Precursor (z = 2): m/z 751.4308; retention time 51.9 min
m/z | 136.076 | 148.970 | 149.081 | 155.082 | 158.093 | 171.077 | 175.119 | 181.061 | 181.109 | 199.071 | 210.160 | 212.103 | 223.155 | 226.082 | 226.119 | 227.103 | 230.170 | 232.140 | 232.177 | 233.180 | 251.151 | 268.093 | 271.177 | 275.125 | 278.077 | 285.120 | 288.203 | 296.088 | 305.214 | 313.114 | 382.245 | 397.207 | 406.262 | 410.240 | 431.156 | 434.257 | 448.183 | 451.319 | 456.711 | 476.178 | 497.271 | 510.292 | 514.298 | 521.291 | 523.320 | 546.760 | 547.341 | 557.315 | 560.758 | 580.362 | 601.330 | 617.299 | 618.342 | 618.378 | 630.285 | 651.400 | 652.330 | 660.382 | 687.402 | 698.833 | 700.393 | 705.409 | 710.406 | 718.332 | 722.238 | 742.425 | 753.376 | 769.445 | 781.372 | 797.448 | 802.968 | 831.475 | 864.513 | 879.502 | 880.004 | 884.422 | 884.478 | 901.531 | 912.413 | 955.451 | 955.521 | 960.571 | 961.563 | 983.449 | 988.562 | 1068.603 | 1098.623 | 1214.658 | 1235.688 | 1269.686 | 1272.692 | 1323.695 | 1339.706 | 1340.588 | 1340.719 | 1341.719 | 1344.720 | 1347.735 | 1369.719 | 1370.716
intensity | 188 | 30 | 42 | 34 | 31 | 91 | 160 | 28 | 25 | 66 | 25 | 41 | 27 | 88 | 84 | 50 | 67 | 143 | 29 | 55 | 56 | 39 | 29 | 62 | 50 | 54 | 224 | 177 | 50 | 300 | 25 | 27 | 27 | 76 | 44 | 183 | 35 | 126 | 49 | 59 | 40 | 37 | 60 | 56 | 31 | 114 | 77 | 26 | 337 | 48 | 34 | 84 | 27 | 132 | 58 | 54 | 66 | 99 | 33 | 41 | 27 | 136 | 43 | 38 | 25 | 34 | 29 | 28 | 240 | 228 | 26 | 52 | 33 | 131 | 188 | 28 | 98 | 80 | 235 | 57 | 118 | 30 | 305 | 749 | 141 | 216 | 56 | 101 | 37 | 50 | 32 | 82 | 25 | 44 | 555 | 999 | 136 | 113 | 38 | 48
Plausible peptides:
1. (+304.21)-ELASPVSPELR	0.99
Formula: C60[13C]7H113N15[15N]2O21 | Monoisotopic mass: 1500.8472 Da | Error: -0.1 ppm | Intensity explained: 23% | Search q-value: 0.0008 | Protein: E3 ubiquitin-protein ligase UBR4 (Ubr4, A2AN08) | Location: 175-185 | Organism: Mus musculus | Measured neutral mass: 1500.847 Da | Stretches of unproven order: P8-E9
Fragment matches: y(1)-17 158.09, y(1) 175.12, y(2)-17 271.18, y(2) 288.20, tag ion 305.21, a(1) 406.26, b(1) 434.26, y(4)-17 497.27, y(4) 514.30, b(2) 547.34, y(5) 601.33, b(3) 618.38, b(4)-18 687.40, y(6) 700.39, b(4) 705.41, parent-18^2 742.43, y(7) 797.45, y(8) 884.48, b(6) 901.53, y(9) 955.52, a(7) 960.57, b(7) 988.56, y(10) 1068.60, b(9) 1214.66

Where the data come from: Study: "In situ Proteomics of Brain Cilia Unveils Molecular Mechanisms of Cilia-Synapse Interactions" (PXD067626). The sample was obtained from Mus musculus. Sample details: extract: streptavidin-enriched biotinylated proteins; fraction: fraction 3. The peptides result from digestion with trypsin. MS2 fragmentation method: HCD.